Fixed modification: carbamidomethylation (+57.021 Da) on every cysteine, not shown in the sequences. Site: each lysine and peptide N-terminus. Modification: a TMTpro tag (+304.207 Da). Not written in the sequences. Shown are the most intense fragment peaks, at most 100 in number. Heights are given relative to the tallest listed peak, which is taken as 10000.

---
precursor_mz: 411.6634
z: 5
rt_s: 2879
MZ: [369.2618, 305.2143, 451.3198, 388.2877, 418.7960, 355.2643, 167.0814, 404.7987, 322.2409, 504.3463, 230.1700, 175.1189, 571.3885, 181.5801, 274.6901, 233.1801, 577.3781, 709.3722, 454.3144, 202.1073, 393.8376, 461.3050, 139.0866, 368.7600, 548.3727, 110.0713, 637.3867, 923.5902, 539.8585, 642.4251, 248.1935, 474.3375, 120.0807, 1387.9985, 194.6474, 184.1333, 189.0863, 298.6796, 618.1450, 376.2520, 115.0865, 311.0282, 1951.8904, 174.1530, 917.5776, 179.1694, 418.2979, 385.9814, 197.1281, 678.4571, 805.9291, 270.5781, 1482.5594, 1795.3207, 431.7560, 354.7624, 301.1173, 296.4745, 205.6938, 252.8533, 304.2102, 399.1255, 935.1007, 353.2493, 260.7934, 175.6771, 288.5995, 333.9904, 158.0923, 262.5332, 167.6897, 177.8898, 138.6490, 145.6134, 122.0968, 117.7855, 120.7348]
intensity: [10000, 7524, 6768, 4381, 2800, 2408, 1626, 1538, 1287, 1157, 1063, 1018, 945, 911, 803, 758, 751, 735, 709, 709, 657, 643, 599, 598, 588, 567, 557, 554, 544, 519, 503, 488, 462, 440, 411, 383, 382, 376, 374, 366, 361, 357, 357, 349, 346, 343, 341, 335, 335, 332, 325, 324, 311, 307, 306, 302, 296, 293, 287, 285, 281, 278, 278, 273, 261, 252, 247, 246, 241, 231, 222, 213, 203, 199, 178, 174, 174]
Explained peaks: 369.2618 = b_1²⁺ | 305.2143 = cleaved tag | 451.3198 = y_1 | 418.7960 = b_2²⁺ | 274.6901 = y_2²⁺ | 454.3144 = b_3²⁺ | 548.3727 = y_2
Assignment: KVAKS[+79.9663]PK
How sure: confident, 98%
Modifications: phosphorylation on S5 | Chemical formula: C66[13C]28H165N14[15N]8O24P | Calculated mass: 2053.2807 Da | Error: -0.0 ppm | Bond coverage: 5 of 6 | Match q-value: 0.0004 | Order not shown by the fragments: K4-S5

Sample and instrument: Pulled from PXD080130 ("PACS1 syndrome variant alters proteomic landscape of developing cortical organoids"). The sample derives from Homo sapiens. The sample: material: cortical organoids. Proteins were cut into peptides with trypsin. Fragmentation by HCD; spectra measured on Orbitrap Fusion Lumos.